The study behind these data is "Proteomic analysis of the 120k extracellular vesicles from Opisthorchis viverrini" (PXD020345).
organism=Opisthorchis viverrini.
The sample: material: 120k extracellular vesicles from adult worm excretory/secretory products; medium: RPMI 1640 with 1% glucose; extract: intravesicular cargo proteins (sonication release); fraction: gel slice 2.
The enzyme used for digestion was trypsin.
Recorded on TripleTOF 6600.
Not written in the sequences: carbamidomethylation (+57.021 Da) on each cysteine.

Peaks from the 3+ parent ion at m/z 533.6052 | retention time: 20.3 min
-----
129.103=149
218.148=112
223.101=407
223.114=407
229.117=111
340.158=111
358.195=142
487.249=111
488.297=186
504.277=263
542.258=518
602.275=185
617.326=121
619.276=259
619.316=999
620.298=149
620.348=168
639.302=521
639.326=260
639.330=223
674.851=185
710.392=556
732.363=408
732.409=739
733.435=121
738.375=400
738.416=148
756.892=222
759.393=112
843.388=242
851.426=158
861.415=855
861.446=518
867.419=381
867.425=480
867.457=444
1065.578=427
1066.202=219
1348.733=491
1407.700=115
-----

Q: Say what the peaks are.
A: 129.103 = y1-H2O | 218.148 = y2 | 223.114 = a2 | 229.117 = int. VE | 358.195 = y4-H2O | 487.249 = y5-NH3 | 504.277 = y5 | 542.258 = b4 | 602.275 = y6-NH3 | 619.316 = y6 | 639.302 = b5 | 674.851 = y12++ | 710.392 = a6 | 732.409 = y7 | 738.375 = b6 | 843.388 = y8-H2O | 861.446 = y8 | 867.425 = b7 | 1348.733 = y12

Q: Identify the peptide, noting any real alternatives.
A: SYKYPVELDQGTAK
Estimated probability: 99%

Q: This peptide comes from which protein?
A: Integrin alpha third immunoglobulin-like domain-containing protein (T265_01999, A0A074ZXU8), residues 608 to 621; number of other genes with the same peptide: 1.

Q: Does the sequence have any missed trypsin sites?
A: 1 found, after K3.